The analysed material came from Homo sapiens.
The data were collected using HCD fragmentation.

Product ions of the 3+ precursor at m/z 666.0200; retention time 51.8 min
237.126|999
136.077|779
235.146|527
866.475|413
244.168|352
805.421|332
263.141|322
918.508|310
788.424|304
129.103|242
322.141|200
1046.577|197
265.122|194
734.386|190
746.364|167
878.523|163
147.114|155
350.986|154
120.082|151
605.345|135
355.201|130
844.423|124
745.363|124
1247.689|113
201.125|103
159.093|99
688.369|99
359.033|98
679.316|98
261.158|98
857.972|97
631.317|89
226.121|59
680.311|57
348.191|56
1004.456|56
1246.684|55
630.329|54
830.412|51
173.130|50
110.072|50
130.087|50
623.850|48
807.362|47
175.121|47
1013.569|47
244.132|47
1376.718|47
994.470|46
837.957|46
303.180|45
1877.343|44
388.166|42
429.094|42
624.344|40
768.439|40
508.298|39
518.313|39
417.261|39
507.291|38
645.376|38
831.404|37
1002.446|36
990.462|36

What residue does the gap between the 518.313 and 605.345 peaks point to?
Spacing 87.032 -> serine (S), residue mass 87.032.

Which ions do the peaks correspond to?
136.077  immonium Y
173.130  internal-SL-CO
175.121  y1
201.125  internal-SL
226.121  internal-GVS-H2O
237.126  a2
244.132  internal-GVS
265.122  b2
303.180  y6++
322.141  b3
417.261  y4
518.313  y5
605.345  y6
623.850  y12++
688.369  y13++
734.386  y7
788.424  y15++
805.421  y8
837.957  y16++
857.972  y17-NH3++
866.475  y17++
918.508  y9
1046.577  y10
1246.684  y12

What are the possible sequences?
TYGVSLESLQLAESTGGKR
Chance of being right: 0.99

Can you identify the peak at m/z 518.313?
The m/z 518.313 peak is y5, meaning the last 5 residues (TGGKR), charge 1+.